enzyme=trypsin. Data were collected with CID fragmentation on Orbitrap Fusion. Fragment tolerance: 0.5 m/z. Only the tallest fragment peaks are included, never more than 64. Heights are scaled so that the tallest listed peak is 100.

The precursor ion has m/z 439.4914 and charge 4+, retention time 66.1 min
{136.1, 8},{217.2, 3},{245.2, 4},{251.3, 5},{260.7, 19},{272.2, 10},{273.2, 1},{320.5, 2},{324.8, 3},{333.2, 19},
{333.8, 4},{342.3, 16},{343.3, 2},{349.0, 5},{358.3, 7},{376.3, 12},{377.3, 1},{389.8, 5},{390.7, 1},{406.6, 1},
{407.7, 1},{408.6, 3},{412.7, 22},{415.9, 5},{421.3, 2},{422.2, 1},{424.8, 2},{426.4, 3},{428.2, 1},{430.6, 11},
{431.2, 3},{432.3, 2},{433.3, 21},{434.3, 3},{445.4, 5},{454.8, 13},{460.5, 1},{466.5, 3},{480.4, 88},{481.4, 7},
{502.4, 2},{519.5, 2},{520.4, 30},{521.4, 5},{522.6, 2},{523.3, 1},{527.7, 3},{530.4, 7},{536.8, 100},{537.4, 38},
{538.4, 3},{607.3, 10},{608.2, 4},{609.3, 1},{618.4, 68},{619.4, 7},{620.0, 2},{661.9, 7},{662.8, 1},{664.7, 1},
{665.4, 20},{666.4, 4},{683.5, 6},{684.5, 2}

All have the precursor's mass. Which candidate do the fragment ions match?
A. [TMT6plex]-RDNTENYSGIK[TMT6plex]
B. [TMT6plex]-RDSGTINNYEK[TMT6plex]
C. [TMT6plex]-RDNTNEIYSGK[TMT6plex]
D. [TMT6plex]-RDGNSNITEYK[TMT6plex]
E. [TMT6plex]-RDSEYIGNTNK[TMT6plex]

The peptide is [TMT6plex]-RDNTNEIYSGK[TMT6plex] (C). In terms of matched b and y ions, the counts are 6 for A, 3 for B, 14 for C, 3 for D and 4 for E.

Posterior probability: 0.99
Fragment ions: 136.1 imm(Y), 260.7 y3 2+, 342.3 y4 2+, 376.3 y1, 377.3 y1 13C, 415.9 b5 2+, 433.3 y2, 434.3 y2 13C, 480.4 b6 2+, 502.4 y3-H2O, 520.4 y3, 521.4 y3 13C, 536.8 b7 2+, 618.4 b8 2+, 661.9 b9 2+, 665.4 y4-H2O, 683.5 y4, 684.5 y4 13C